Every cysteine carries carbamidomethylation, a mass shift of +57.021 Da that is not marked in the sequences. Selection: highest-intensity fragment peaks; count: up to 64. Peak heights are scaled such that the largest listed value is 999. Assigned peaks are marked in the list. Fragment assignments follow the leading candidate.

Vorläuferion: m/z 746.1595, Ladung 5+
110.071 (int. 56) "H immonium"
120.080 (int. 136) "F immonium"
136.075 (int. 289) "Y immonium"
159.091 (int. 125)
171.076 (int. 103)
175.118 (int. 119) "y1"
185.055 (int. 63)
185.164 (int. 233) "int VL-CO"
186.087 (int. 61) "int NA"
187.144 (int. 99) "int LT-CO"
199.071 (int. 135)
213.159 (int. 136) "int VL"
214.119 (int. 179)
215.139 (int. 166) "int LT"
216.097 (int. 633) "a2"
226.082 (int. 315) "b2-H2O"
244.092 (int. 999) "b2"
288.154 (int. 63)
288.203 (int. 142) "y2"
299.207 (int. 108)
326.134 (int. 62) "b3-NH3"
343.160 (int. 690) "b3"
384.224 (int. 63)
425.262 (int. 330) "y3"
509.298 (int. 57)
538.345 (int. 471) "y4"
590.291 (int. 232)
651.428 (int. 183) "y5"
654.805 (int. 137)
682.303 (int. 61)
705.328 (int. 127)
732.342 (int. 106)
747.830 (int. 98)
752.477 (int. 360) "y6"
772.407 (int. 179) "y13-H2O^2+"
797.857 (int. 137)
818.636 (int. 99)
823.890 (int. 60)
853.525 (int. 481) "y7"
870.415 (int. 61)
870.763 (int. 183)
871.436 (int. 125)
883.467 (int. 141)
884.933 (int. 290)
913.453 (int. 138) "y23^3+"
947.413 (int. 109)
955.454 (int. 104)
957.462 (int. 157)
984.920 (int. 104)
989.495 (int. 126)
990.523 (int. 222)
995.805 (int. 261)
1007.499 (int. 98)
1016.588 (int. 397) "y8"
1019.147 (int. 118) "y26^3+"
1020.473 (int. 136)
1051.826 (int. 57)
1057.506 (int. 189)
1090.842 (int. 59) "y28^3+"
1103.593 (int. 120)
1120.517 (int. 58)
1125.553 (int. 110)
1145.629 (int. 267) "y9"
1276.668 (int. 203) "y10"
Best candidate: NEVLTNADMENFVHVHAQDGEVMEYTTILHLR with an M+1 precursor (80%); or NEVLTNADMENFVHVHAQ(+0.98)DGEVMEYTTILHLR (10%)
Protein: Leucine-rich repeats and immunoglobulin-like domains protein 1 (LRIG1, Q96JA1); Protein positions: 534-565; Protein's organism: Homo sapiens

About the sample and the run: In terms of species, the sample is from Homo sapiens. For these spectra the fragmentation method was HCD.